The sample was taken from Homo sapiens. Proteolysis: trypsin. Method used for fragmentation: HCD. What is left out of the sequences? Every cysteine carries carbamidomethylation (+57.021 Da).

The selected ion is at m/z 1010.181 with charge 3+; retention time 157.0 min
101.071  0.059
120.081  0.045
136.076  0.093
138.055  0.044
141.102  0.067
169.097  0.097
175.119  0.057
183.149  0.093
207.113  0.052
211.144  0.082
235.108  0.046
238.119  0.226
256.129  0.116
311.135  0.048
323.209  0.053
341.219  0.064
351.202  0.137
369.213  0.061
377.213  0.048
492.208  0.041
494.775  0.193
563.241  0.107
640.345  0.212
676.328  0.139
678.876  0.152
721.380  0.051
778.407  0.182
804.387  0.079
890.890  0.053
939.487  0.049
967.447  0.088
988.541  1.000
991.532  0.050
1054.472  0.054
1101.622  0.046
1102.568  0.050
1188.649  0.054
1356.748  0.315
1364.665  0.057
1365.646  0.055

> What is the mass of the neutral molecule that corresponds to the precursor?
Subtract 1.00728 from the m/z and multiply the result by 3: 3027.521 Da.

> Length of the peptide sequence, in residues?
The peptide has 29 residues.

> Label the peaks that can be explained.
101.071 is imm(Q); 136.076 is imm(Y); 141.102 is internal-PA-CO; 169.097 is internal-PA; 175.119 is y1+; 183.149 is internal-LP-CO; 207.113 is a2+; 211.144 is internal-LP; 235.108 is b2+; 238.119 is internal-PAS-H2O; 256.129 is internal-PAS; 369.213 is internal-LPAS; 377.213 is y3+; 492.208 is b4+; 494.775 is y10++; 563.241 is b5+; 676.328 is b6+; 678.876 is y14++; 721.380 is y7+; 778.407 is y8+; 804.387 is b7+; 939.487 is y19++; 967.447 is b8+; 988.541 is y10+; 1054.472 is b9+; 1101.622 is y11+; 1188.649 is y12+; 1356.748 is y14+

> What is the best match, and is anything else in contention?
{"AYEQALQYSPYGSTLPASLPLGSASVTTR": "99%"}

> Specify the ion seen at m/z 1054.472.
The ion b9+ gives the peak at m/z 1054.472; it corresponds to the first 9 residues (AYEQALQYS), charge 1+.

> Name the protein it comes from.
Hepatocyte nuclear factor 3-alpha (FOXA1, P55317), residues 419 to 447.